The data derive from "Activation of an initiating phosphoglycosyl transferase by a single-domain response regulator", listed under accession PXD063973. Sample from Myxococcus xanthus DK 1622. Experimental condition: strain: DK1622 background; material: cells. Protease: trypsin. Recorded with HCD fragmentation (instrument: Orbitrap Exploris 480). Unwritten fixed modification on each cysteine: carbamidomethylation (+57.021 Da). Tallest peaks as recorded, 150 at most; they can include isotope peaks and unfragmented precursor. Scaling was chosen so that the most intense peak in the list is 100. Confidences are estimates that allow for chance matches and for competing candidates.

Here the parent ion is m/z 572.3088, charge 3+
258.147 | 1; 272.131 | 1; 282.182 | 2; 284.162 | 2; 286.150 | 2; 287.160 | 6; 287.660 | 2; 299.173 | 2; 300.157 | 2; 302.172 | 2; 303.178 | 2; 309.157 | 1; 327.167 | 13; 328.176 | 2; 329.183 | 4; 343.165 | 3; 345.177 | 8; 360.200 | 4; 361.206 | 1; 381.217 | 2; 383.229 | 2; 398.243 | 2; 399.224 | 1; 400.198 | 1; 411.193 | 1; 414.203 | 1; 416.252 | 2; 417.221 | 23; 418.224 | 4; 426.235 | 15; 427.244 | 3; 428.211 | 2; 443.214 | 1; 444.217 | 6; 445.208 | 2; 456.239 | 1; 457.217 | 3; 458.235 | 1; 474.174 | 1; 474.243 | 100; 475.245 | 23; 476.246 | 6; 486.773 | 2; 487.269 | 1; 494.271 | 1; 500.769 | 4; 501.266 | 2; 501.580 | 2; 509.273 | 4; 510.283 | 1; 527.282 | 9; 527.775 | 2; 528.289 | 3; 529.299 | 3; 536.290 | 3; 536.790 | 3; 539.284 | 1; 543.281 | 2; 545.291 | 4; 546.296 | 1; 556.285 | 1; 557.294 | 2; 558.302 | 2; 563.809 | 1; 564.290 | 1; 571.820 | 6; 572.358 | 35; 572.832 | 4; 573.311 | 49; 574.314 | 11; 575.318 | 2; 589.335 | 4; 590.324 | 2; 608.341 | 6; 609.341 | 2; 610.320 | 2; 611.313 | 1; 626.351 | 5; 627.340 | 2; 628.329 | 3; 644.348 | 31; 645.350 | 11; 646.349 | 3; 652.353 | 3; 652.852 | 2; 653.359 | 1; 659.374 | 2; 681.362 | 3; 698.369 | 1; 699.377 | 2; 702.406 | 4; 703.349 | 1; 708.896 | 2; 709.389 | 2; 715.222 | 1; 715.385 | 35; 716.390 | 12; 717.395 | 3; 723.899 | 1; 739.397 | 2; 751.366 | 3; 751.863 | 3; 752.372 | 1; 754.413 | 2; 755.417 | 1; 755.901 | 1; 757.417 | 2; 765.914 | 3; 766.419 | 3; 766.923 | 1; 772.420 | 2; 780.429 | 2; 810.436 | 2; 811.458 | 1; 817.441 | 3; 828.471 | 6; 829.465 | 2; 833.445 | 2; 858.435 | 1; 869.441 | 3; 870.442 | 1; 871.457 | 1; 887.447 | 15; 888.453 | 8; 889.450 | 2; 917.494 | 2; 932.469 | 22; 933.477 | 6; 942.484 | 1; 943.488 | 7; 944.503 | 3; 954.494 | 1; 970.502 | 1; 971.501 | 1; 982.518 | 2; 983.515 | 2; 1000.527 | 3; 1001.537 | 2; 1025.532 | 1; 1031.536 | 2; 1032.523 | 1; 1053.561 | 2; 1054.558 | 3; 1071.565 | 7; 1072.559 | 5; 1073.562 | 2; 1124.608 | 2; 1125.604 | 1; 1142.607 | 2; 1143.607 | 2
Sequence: SGVTVTVQDIAAVGGGGAR
Match probability: 0.99
Alternative assignments: -
Mods: none
Formula: C71H123N23O26
Theoretical neutral mass: 1713.9010 Da
Precursor mass error: +2.1 ppm
Matched intensity: 57%
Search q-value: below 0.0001
Species: Myxococcus xanthus
Observed mass: 1713.905 Da
Fragment assignments: y6+ = 474.243, y9+ = 715.385, y8+ = 644.348, y5+ = 417.221, y6+ iso1 = 475.245, b9+ = 887.447, b5-H2O+ = 426.235, b4-H2O+ = 327.167, y9+ iso1 = 716.390, y8+ iso1 = 645.350, b6-H2O+ = 527.282, b4+ = 345.177, b9+ iso1 = 888.453, b11+ = 1071.565, y11+ = 943.488, y7++ = 287.160, y10+ = 828.471, y6+ iso2 = 476.246, b7-H2O+ = 626.351, y5+ iso1 = 418.224, b6+ = 545.291, y4+ = 360.200, TVQ internal = 329.183, b10+ = 1000.527, y6-NH3+ = 457.217, b6-H2O+ iso1 = 528.289, y9+ iso2 = 717.395, y8+ iso2 = 646.349, b9-H2O+ = 869.441, b11-H2O+ = 1053.561, b10+ iso1 = 1001.537, y14-H2O++ = 627.340, b12+ iso1 = 1143.607, b8+ = 772.420, TVT internal = 302.172, AAVG internal = 299.173, b12-H2O+ = 1124.608, y7++ iso1 = 287.660, b9+ iso2 = 889.450, b12+ = 1142.607, DIA internal = 300.157, b10-H2O+ = 982.518, b10-H2O+ iso1 = 983.515, b8-H2O+ = 754.413, TVT-H2O internal = 284.162, y12-NH3++ = 527.775, QDIA internal = 428.211, y3-NH3+ = 286.150, GVT internal = 258.147, b12-H2O+ iso1 = 1125.604, y7-NH3+ = 556.285, b8-H2O+ iso1 = 755.417, b6+ iso1 = 546.296, y5-NH3+ = 400.198, b9-H2O+ iso1 = 870.442, y4+ iso1 = 361.206